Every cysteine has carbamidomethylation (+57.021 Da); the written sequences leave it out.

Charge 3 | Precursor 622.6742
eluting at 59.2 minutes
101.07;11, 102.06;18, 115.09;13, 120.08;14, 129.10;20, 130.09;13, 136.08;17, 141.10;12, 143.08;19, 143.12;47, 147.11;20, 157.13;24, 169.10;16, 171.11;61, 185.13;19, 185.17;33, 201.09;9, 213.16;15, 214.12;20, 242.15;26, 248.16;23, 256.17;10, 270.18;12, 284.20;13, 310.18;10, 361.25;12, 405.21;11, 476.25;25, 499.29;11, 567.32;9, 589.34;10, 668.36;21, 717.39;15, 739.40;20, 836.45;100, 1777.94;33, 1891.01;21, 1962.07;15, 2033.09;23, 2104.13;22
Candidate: IQYAIQAELPATSGLYK
Certainty: 0.99
Alternatives: -
Modifications: none
Formula: C86H136N20O26
Monoisotopic mass: 1864.9935 Da
Share of listed intensity explained: 41%
Protein match: Lipoprotein (FUT82_03590, A0A0B7GY65)
Order taken from the database: I1-Q2, A7-L9, S13-L15
Assigned peaks: 101.07 (Imm-Q), 102.06 (Imm-E), 129.10 (y1-H2O), 130.09 (y1-NH3), 136.08 (Imm-Y), 147.11 (y1), 242.15 (b2), 310.18 (y2), 405.21 (b3), 476.25 (b4), 567.32 (y5), 589.34 (b5), 668.36 (y6), 717.39 (b6), 739.40 (y7), 836.45 (y8)
Likely interfering peptide: VAVIAAAISEERKEPLDSFVITK, charge 4, m/z 622.35; its peaks: 171.11 (b2), 248.16 (y2), 270.18 (b3), 361.25 (y3), 1777.94 (y15), 1891.01 (y16), 1962.07 (y17), 2033.09 (y18), 2104.13 (y19)

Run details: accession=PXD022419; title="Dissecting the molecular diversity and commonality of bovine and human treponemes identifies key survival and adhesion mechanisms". The sample: material: cell pellet. The protease here was trypsin. The instrument in this experiment was Q Exactive.